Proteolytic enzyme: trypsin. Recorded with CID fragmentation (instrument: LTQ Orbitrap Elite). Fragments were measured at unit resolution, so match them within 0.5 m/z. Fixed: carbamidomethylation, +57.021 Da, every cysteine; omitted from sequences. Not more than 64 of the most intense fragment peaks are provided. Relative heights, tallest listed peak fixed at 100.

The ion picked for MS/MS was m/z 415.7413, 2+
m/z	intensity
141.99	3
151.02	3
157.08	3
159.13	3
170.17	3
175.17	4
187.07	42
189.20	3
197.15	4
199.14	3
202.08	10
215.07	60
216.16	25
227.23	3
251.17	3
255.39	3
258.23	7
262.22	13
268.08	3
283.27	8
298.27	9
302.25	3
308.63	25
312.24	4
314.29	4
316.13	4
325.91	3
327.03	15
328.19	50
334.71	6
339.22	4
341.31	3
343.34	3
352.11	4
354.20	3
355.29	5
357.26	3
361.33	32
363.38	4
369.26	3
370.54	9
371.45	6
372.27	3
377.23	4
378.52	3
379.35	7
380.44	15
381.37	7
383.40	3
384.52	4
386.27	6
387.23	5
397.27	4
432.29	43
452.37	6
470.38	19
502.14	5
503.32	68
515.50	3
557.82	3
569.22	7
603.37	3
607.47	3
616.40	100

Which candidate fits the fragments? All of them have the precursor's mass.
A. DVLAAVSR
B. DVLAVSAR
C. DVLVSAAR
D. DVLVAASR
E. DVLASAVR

Answer: A (DVLAAVSR).

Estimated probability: 99%
Peak assignments:
ion	m/z
y6	616.40
y5	503.32
b2	215.07
b3	328.19
y4	432.29
a2	187.07
y3	361.33
y6^2	308.63
b5	470.38
y2	262.22
b5-H2O	452.37
y1	175.17
b2-H2O	197.15